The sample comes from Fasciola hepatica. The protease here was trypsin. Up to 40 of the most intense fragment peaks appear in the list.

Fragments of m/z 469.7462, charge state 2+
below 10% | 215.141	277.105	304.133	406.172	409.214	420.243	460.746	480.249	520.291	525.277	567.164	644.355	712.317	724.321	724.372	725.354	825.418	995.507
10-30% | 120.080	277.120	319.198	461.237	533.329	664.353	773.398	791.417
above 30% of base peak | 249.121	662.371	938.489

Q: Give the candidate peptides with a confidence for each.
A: FEELTTAK
Match confidence: almost certain, 99%
Other possibilities: none

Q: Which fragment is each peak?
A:
662.37: y6
938.49: precursor
249.12: a2
277.12: b2
120.08: F immonium
791.42: y7
533.33: y5
319.20: y3
461.24: precursor-NH3(2+)
773.40: y7-H2O
420.24: y4
644.36: y6-H2O
460.75: precursor-H2O(2+)
215.14: internal LT

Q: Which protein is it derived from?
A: T-complex protein 1 subunit epsilon (D915_007906, A0A4E0RK69), residues 354 to 361.